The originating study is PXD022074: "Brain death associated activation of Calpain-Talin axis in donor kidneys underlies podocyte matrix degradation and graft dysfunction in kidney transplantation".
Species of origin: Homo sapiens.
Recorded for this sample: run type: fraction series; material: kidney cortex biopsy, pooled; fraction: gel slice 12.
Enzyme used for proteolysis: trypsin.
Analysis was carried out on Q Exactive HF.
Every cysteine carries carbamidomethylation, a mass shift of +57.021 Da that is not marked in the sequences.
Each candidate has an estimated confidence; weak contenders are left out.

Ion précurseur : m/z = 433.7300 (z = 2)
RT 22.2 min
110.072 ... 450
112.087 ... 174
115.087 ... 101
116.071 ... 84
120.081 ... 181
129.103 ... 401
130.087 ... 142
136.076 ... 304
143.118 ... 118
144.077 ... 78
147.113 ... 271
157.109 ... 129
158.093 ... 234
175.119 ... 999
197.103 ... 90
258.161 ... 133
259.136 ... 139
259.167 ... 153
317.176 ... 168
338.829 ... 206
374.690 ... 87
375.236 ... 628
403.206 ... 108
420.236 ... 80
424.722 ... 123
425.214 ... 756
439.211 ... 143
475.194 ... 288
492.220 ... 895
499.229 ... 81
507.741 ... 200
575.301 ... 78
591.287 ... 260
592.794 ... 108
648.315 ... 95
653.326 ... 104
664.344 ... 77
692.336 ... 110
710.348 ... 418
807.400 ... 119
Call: RGYDVTR (99%)
Elemental formula: C36H59N13O12; Mass error: +5.6 ppm; Share of listed intensity explained: 60%; Bond coverage: 5 of 6; Order not shown by the fragments: Y3-D4
Peak identities: 112.087 = immonium R-NH3; 136.076 = immonium Y; 157.109 = y1-H2O; 158.093 = y1-NH3; 175.119 = y1; 197.103 = b2-NH3; 375.236 = y3; 424.722 = parent-H2O²⁺; 425.214 = parent-NH3²⁺; 475.194 = b4-NH3; 492.220 = b4; 591.287 = b5; 653.326 = y5; 664.344 = a6; 692.336 = b6; 710.348 = y6